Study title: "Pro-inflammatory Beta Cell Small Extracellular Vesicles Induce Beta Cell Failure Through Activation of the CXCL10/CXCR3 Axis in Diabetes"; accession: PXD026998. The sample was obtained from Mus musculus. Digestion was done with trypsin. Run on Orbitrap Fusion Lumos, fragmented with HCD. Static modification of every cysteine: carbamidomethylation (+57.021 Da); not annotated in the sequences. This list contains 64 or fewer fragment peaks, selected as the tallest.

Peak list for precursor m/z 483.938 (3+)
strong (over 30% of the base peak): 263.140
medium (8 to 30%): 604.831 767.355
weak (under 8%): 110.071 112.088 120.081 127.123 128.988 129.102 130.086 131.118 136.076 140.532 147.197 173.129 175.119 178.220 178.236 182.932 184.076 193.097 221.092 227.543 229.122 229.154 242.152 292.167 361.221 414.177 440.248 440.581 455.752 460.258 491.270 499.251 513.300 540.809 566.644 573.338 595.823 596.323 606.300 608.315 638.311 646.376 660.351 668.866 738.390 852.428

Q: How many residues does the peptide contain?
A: 12 residues long.

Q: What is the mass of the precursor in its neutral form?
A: From (m/z − 1.00728) × 3 we get 1448.792 Da.

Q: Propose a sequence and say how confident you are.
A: LQQVSRPTFFAR
Confidence: very strong, 99%

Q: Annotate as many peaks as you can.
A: 112.088 is imm R-NH3, 120.081 is imm F, 175.119 is y1, 242.152 is b2, 455.752 is b8 2+, 491.270 is y8 2+, 540.809 is y9 2+, 595.823 is y10-H2O 2+, 596.323 is y10-NH3 2+, 604.831 is y10 2+, 660.351 is y11-NH3 2+, 668.866 is y11 2+, 738.390 is y6

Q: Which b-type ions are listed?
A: b2 and b8.